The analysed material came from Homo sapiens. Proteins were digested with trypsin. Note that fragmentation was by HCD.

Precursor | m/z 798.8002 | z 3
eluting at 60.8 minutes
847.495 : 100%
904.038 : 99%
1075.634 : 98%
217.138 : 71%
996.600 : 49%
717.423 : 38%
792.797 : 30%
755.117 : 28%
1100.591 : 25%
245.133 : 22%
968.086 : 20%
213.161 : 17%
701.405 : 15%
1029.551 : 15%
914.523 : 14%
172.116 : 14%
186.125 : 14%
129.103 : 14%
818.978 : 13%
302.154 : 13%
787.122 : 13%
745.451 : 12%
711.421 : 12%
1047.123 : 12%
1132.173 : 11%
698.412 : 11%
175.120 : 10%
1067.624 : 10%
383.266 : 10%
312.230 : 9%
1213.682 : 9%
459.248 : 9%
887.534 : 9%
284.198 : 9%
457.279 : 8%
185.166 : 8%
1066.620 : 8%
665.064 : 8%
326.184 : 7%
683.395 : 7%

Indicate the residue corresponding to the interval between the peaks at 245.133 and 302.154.
A gap of 57.021 fits glycine (G), residue mass 57.021.

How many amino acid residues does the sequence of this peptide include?
Peptide length = 23 residues.

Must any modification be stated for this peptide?
No.

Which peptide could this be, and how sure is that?
  MLGTGKLGFSFVRITALLVAGSR	secure

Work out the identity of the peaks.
{"y16++": 847.495, "y17++": 904.038, "y21++": 1075.634, "a2": 217.138, "y19++": 996.600, "y21+++": 717.423, "precursor-H2O+++": 792.797, "y22+++": 755.117, "b2": 245.133, "y18++": 968.086, "b7": 701.405, "internal GK": 186.125, "y15++": 818.978, "b3": 302.154, "y14++": 745.451, "y20++": 1047.123, "y22++": 1132.173, "y20+++": 698.412, "y1": 175.120, "y9": 887.534, "internal LVA": 284.198, "y21-H2O++": 1066.620, "b7-H2O": 683.395}
Another precursor seems to contribute: VLVALADGTLAIFHR/2 at m/z 798.47, with b2 213.161, b3 312.230, b4 383.266, y3 459.248, y8 914.523, y9 1029.551, y10 1100.591, y11 1213.682